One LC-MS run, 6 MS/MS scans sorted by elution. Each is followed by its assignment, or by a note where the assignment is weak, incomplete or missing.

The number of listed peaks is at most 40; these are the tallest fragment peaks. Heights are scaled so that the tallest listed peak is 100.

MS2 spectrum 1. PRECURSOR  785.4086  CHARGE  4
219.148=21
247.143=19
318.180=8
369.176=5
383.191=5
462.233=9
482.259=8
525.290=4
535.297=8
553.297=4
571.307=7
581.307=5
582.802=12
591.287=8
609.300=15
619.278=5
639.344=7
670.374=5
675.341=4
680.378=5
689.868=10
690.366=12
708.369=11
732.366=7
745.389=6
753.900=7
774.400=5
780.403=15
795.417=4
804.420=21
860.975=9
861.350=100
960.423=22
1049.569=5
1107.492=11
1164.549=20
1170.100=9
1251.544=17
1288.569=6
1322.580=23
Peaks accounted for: 535.30 y(5); 1049.57 y(10); 525.29 y(10)++; 571.31 b(6); 670.37 b(7) +V; 795.42 y(15)-NH3++; 383.19 b(4)-H2O; 482.26 b(5)-H2O; 553.30 b(6)-H2O
Interpretation: AIESVAVEPSHSP[Oxidation]VITQTINGETVKPGPHK
Confidence: 0.15
Competing matches: AIESVAVEP[Oxidation]SHSPVITQTINGETVKPGPHK, 0.15; AIESVAVEPSH[Oxidation]SPVITQTINGETVKPGPHK, 0.10; something unlisted, 0.60
Too few site-determining ions to place the modification firmly.

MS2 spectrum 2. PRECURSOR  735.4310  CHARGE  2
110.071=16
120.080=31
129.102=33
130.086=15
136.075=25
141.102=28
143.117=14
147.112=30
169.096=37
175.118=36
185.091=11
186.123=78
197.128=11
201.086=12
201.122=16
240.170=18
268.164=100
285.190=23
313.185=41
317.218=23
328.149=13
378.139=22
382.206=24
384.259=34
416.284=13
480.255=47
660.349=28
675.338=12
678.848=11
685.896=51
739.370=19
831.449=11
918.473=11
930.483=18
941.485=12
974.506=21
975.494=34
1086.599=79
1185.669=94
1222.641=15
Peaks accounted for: 147.11 y(1) +K; 317.22 y(3) +GI; 416.28 y(4) +V; 1086.60 y(10); 1185.67 y(11) +V; 685.90 y(12)++ +K[Carbamidomethyl]; 285.19 b(2) +VK[Carbamidomethyl]; 384.26 b(3) +V; 941.49 b(8); 129.10 y(1)-H2O; 130.09 y(1)-NH3; 268.16 b(2)-NH3
Interpretation: VK[Carbamidomethyl]VGEEIEIVGIK
Confidence: 0.75
Competing matches: something unlisted, 0.25

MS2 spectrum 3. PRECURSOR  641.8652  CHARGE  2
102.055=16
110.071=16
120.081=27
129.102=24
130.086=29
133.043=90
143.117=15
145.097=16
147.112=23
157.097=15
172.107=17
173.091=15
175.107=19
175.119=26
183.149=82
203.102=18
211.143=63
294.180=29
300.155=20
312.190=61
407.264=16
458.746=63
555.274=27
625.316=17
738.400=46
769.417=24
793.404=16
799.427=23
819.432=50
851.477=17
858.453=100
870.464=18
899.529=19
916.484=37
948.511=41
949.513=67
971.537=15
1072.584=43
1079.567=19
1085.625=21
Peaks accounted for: 147.11 y(1) +K; 858.45 y(8); 971.54 y(9) +L; 1072.58 y(10) +T; 211.14 b(2) +PL; 312.19 b(3) +T; 129.10 y(1)-H2O; 130.09 y(1)-NH3; 294.18 b(3)-H2O; 407.26 b(4)-H2O; 183.15 a(2); 102.06 E immonium
Interpretation: PLTLPDGTVLEK
Confidence: 0.90
Competing matches: none
Explained intensity: 38%

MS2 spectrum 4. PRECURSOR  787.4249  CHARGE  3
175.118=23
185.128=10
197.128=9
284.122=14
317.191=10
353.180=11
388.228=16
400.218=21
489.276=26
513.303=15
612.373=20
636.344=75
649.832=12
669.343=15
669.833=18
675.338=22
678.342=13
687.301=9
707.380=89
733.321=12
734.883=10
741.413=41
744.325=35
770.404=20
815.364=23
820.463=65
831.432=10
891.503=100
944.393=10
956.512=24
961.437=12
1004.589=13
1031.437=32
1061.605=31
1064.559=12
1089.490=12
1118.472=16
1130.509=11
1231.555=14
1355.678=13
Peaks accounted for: 175.12 y(1) +R; 317.19 y(3) +AA; 388.23 y(4) +A; 489.28 y(5) +T; 636.34 y(6) +F; 707.38 y(7) +A; 820.46 y(8) +L; 891.50 y(9) +A; 1004.59 y(10) +I; 1061.61 y(11) +G; 284.12 b(2)-H2O; 669.83 b(13)-H2O++; 185.13 int. IA
Interpretation: DK[Carboxymethyl]VIVEPTSGNTGIALAFTAAAR
Confidence: 0.35
Competing matches: something unlisted, 0.65

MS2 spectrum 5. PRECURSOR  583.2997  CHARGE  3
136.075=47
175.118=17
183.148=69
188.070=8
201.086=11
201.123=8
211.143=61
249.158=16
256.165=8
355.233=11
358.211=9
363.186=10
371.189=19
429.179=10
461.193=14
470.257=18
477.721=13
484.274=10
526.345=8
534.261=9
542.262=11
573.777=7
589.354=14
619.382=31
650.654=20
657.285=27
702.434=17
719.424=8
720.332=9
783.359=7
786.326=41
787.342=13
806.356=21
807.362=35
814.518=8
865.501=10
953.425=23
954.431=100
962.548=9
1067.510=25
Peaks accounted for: 363.19 y(3) +TDK; 589.35 y(5) +LL; 702.43 y(6) +I; 865.50 y(7) +Y; 962.55 y(8) +P; 429.18 b(4); 542.26 b(5) +L; 657.29 b(6) +D; 786.33 b(7) +E; 136.08 Y immonium
Interpretation: M[Oxidation]E[Dehydrated]AVLDEPYILLTDK
Confidence: 0.75
Competing matches: M[Oxidation]EAVLD[Dehydrated]EPYILLTDK, 0.10; something unlisted, 0.15
Too few site-determining ions to place the modification firmly.

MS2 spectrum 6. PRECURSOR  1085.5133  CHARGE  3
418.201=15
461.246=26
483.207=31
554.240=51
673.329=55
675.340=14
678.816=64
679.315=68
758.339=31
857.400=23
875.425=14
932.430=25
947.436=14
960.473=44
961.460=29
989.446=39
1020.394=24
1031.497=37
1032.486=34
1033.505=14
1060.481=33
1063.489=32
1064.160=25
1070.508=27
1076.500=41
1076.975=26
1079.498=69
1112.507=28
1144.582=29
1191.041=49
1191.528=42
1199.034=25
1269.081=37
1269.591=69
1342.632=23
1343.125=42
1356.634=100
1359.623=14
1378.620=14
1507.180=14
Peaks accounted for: no assignments
Interpretation: unknown

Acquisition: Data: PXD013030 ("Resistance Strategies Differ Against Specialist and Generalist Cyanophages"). Recorded for this sample: organism: Synechococcus; treatment: cyanophage infection. The enzyme used for digestion was trypsin. Data were collected with HCD fragmentation on Q Exactive.